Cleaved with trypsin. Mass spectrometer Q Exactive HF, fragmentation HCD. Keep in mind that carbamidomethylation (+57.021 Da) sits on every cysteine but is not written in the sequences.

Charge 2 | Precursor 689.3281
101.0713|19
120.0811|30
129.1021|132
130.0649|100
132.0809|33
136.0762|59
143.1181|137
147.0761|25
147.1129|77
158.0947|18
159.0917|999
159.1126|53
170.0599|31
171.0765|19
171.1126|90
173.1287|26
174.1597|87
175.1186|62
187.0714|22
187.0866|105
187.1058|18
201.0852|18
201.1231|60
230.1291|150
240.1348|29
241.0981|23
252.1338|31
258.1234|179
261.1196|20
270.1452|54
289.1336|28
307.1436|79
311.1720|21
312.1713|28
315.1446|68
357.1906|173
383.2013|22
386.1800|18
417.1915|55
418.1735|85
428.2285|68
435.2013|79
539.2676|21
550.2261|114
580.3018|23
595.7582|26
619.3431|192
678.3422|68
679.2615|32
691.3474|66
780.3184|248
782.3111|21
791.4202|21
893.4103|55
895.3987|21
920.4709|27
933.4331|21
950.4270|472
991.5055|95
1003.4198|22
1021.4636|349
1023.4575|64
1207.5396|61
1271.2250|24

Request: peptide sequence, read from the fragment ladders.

Given a precursor m/z of 689.3281 and a charge of 2+, the neutral mass equals 1376.642 Da.

y series, C-terminal end first, starting from the mass of water plus a proton (19.018):
y1 147.1129: +128.0951 = K
y2 307.1436: +160.0307 = C(+57.02)
y3 435.2013: +128.0577 = Q
y4 550.2261: +115.0248 = D
y6 780.3184: +230.0923 = a gap, perhaps E + T, or M + V
y7 893.4103: +113.0919 = L/I
y8 950.4270: +57.0167 = G
y9 1021.4636: +71.0366 = A
y10 1207.5396: +186.0760 = W
Spacing between the final y ion and MH+: 170.11 = a gap, perhaps A + V, or G + L/I

b series (read from the N-terminus; start 1.007, a proton):
b2 171.1126: +170.1053 = a gap, perhaps A + V, or G + L/I
b3 357.1906: +186.0780 = W
b4 428.2285: +71.0379 = A

Combined: <gap 170.1053>WAGL<gap 230.0923>DQCK. These steps give only the mass of each gap. I and L are not distinguished.

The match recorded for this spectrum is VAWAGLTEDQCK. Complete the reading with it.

170.1053 = VA (calculated 170.106)
230.0923 = TE (calculated 230.090)
The peptide's calculated mass is 1376.639 Da.

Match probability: 0.99
Peak identities: 147.1129: y1+ +K; 307.1436: y2+ +C; 435.2013: y3+ +Q; 550.2261: y4+ +D; 780.3184: y6+ +TE; 893.4103: y7+ +L; 950.4270: y8+ +G; 1021.4636: y9+ +A; 1207.5396: y10+ +W; 171.1126: b2+ +VA; 357.1906: b3+ +W; 428.2285: b4+ +A; 129.1021: y1-H2O+; 289.1336: y2-H2O+; 417.1915: y3-H2O+; 418.1735: y3-NH3+; 595.7582: y10-NH3++; 143.1181: a2+; 230.1291: int. AW-CO; 258.1234: int. AW; 315.1446: int. WAG; 386.1800: int. AWAG; 101.0713: Imm-Q; 159.0917: Imm-W